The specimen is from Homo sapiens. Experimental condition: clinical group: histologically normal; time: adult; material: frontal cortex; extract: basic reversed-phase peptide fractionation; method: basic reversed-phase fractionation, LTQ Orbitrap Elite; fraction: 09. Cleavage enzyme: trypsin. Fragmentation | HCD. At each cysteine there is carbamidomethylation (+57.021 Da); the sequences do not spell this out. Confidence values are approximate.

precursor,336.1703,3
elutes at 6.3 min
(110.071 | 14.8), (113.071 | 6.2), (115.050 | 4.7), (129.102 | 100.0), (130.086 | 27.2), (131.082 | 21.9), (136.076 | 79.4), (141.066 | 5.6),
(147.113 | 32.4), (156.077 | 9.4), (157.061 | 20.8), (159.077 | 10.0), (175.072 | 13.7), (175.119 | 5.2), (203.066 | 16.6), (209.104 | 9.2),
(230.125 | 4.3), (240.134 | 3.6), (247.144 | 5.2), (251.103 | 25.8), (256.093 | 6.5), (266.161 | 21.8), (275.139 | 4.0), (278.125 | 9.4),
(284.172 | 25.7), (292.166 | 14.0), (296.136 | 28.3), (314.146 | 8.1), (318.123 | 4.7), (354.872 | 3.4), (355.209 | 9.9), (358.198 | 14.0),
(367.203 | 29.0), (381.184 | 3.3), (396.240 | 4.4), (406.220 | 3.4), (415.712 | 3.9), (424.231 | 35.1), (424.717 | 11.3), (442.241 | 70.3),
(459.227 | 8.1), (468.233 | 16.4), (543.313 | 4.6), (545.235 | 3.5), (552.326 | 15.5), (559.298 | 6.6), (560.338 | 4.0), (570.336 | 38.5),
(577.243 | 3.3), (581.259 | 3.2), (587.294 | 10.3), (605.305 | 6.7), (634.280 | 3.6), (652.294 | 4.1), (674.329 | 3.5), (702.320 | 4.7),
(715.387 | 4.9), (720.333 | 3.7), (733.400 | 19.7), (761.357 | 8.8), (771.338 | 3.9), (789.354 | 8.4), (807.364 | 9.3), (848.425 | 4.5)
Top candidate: ASDYKSAHK (prob. 0.99)
Mods: none; Molecular formula: C43H67N13O15; Monoisotopic mass: 1005.4880 Da; Mass error: +1.1 ppm; Matched intensity: 78%; Cleavages seen: 8 of 8; Protein match: Myelin basic protein (MBP, P02686); Position in protein: 265-273
Assigned peaks: 129.10 y1-H2O, 136.08 Y immonium, 442.24 y4, 570.34 y5, 424.23 y4-H2O, 147.11 y1, 367.20 y6^2, 296.14 SAH internal, 130.09 y1-NH3, 284.17 y2, 131.08 a2, 266.16 y2-H2O, 733.40 y6, 203.07 SD internal, 468.23 y8^2, 552.33 y5-H2O, 110.07 H immonium, 292.17 YK internal, 358.20 y6-H2O^2, 175.07 SD-CO internal, 424.72 y7^2, 159.08 b2, 355.21 y3, 278.13 SAH-H2O internal, 209.10 AH internal, 459.23 y8-H2O^2, 256.09 b3-H2O, 141.07 b2-H2O, 715.39 y6-H2O, 848.43 y7, 652.29 b6, 415.71 y7-H2O^2, 634.28 b6-H2O